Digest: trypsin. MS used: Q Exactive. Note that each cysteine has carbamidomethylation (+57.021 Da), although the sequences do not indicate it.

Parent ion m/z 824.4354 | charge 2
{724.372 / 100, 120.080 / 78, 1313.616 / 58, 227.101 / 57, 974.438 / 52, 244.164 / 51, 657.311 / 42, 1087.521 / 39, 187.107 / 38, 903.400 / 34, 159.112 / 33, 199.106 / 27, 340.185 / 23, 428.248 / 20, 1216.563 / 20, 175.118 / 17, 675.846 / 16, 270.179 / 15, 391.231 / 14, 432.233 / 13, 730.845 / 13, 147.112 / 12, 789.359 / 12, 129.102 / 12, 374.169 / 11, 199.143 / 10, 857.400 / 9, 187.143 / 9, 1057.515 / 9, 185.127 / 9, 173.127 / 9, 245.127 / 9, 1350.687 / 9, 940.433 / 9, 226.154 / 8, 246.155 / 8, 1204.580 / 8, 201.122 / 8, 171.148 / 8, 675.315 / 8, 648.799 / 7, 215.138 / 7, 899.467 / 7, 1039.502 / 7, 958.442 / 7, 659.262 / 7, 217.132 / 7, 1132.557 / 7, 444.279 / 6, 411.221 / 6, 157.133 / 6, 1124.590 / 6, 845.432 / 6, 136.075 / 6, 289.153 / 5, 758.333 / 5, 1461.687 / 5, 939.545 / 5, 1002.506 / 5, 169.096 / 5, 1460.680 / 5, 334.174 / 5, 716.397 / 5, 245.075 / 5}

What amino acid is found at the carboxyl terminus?
Lysine, symbol K.

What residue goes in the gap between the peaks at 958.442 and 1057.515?
The spacing comes out at 99.073. That corresponds to valine (V), residue mass 99.068.

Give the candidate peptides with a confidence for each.
VTPPEGYDVVTVFPK
Estimated probability: 0.99

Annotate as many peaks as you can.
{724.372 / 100 [y13++], 120.080 / 78 [immonium F], 1313.616 / 58 [?], 227.101 / 57 [?], 974.438 / 52 [?], 244.164 / 51 [y2], 657.311 / 42 [?], 1087.521 / 39 [?], 187.107 / 38 [?], 903.400 / 34 [?], 159.112 / 33 [?], 199.106 / 27 [?], 340.185 / 23 [?], 428.248 / 20 [?], 1216.563 / 20 [?], 175.118 / 17 [?], 675.846 / 16 [y12++], 270.179 / 15 [a3], 391.231 / 14 [y3], 432.233 / 13 [?], 730.845 / 13 [?], 147.112 / 12 [y1], 789.359 / 12 [?], 129.102 / 12 [y1-H2O], 374.169 / 11 [?], 199.143 / 10 [?], 857.400 / 9 [?], 187.143 / 9 [?], 1057.515 / 9 [b10], 185.127 / 9 [?], 173.127 / 9 [a2], 245.127 / 9 [?], 1350.687 / 9 [y12], 940.433 / 9 [b9-H2O], 226.154 / 8 [y2-H2O], 246.155 / 8 [?], 1204.580 / 8 [?], 201.122 / 8 [b2], 171.148 / 8 [?], 675.315 / 8 [?], 648.799 / 7 [?], 215.138 / 7 [?], 899.467 / 7 [?], 1039.502 / 7 [b10-H2O], 958.442 / 7 [b9], 659.262 / 7 [internal-PPEGYD], 217.132 / 7 [?], 1132.557 / 7 [?], 444.279 / 6 [?], 411.221 / 6 [?], 157.133 / 6 [?], 1124.590 / 6 [y10], 845.432 / 6 [?], 136.075 / 6 [immonium Y], 289.153 / 5 [?], 758.333 / 5 [?], 1461.687 / 5 [?], 939.545 / 5 [?], 1002.506 / 5 [?], 169.096 / 5 [?], 1460.680 / 5 [?], 334.174 / 5 [?], 716.397 / 5 [?], 245.075 / 5 [?]}
Further peaks fit a co-eluting peptide: SVFPELANNNEWAR [z=2] - y1 = 175.12; b2 = 187.11; y2 = 246.16; b3 = 334.17; y3 = 432.23; y5 = 675.32; y6 = 789.36; y7 = 903.40; y8 = 974.44; y9 = 1087.52; y10 = 1216.56; y11 = 1313.62; y12 = 1460.68